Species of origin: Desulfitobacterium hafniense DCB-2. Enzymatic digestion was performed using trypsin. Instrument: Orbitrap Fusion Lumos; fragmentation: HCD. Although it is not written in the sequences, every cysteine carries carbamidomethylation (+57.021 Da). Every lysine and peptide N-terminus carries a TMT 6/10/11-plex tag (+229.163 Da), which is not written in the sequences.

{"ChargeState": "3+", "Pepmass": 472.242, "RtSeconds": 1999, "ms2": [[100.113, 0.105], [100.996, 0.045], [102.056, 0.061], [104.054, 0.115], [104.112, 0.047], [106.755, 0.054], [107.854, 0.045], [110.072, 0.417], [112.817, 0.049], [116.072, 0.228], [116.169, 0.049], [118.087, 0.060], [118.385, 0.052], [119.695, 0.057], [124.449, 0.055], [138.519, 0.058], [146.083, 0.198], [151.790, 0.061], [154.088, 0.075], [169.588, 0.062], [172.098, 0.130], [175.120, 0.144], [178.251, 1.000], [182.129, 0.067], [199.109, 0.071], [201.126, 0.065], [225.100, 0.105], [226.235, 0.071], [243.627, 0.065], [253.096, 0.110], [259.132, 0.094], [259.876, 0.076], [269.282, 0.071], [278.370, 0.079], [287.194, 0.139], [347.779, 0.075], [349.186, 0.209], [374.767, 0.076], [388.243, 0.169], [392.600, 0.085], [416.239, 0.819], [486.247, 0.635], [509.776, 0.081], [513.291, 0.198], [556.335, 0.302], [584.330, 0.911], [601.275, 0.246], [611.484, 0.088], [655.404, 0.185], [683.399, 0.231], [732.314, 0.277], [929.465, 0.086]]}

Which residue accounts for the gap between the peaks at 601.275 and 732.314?
Observed difference: 131.039. Matching residue: methionine (M). Residue mass: 131.040.

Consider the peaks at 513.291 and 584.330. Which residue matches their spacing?
gap=71.039; residue=alanine (A); residue mass=71.037

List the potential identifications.
GEPAVMDHSSR (confidence 99%)

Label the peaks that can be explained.
b4 at 584.330 | b2 at 416.239 | y4 at 486.247 | imm(H) at 110.072 | a4 at 556.335 | y6 at 732.314 | y5 at 601.275 | b5 at 683.399 | y3 at 349.186 | b3 at 513.291 | a5 at 655.404 | a2 at 388.243 | y1 at 175.120 | b1 at 287.194 | imm(M) at 104.054 | DH internal at 253.096 | HS internal at 225.100 | b7 at 929.465 | y4^2 at 243.627 | imm(E) at 102.056

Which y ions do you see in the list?
y1, y3, y4, y5 and y6.

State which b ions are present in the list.
b1, b2, b3, b4, b5 and b7.